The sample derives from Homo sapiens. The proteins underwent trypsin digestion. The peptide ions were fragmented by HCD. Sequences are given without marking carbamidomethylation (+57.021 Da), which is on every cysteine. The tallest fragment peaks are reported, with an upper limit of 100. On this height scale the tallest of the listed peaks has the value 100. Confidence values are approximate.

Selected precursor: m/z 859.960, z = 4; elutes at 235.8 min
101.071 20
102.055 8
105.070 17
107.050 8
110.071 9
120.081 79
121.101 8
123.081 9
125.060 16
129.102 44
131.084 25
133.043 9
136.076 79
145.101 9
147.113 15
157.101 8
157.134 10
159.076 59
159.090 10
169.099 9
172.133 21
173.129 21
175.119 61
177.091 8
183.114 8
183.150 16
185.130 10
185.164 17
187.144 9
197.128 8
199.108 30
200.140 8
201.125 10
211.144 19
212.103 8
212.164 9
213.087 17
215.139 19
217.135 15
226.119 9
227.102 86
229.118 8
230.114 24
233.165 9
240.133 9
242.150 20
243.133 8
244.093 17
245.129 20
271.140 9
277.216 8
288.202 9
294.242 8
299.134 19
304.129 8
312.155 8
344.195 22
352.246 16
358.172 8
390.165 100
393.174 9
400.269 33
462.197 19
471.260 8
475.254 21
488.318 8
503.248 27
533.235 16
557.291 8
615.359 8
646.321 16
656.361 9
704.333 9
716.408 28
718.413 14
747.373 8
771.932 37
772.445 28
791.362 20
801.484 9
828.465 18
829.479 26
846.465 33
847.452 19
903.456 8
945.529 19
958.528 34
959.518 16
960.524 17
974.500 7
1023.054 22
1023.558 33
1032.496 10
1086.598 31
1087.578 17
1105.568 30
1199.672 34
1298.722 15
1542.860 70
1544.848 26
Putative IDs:
  SAASYALGSISVGNLPEYLPFVLQEITSQPKR selected as M+1 (strong)
Mods: none
Calculated mass: 3434.8086 Da
Explained intensity: 52%
Protein match: Cullin-associated NEDD8-dissociated protein 1 (CAND1, Q86VP6)
Protein positions: 874-905
Labelled peaks: 390.165 = internal PEY, 120.081 = imm F, 136.076 = imm Y, 1542.860 = y13, 175.119 = y1, 159.076 = b2, 771.932 = y13++, 1199.672 = y10, 958.528 = y8, 400.269 = y3, 1023.558 = y17++ isotope, 1086.598 = y9, 716.408 = y6, 503.248 = internal LPEY, 829.479 = y7, 131.084 = a2, 230.114 = b3, 1023.054 = y17++, 344.195 = internal PFV, 101.071 = imm Q, 242.150 = internal ALG, 462.197 = b5-H2O, 299.134 = b4-H2O, 828.465 = y14++, 533.235 = b6-H2O, 646.321 = b7-H2O, 1298.722 = y11, 393.174 = internal AASY, 271.140 = internal VGN, 903.456 = b10-H2O, 747.373 = internal PEYLPF, 212.103 = b3-H2O, 358.172 = internal SVGN, 102.055 = imm E, 615.359 = y5, 471.260 = y8-NH3++